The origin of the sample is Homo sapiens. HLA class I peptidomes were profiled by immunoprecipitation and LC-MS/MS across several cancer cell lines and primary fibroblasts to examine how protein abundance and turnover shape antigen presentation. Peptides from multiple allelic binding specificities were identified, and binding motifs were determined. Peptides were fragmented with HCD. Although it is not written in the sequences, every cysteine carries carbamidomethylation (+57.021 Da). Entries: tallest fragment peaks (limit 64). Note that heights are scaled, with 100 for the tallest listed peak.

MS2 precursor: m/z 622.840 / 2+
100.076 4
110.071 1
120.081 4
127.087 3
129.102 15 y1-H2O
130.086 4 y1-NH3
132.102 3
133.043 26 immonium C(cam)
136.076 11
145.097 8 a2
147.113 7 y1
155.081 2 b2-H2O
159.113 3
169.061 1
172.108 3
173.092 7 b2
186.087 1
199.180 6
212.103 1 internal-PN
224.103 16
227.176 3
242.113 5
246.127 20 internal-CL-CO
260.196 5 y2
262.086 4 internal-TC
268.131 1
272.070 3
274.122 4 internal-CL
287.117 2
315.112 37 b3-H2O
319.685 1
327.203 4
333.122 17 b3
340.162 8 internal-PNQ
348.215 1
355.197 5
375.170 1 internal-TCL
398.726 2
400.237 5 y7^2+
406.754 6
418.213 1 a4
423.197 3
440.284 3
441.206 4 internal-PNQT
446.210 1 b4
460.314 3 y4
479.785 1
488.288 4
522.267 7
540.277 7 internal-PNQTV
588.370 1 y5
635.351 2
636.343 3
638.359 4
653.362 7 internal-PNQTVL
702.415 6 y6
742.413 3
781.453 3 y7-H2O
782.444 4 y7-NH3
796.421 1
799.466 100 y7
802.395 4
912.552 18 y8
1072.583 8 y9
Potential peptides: {"ATCLPNQTVLK": "99%"}
Explained intensity: 73%; Cleavages seen: 8 of 10; From protein: TBC1 domain family member 30 (TBC1D30, Q9Y2I9); Position in protein: 438-448; Species: Homo sapiens; Residues whose order the peaks leave open: A1-T2, T8-V9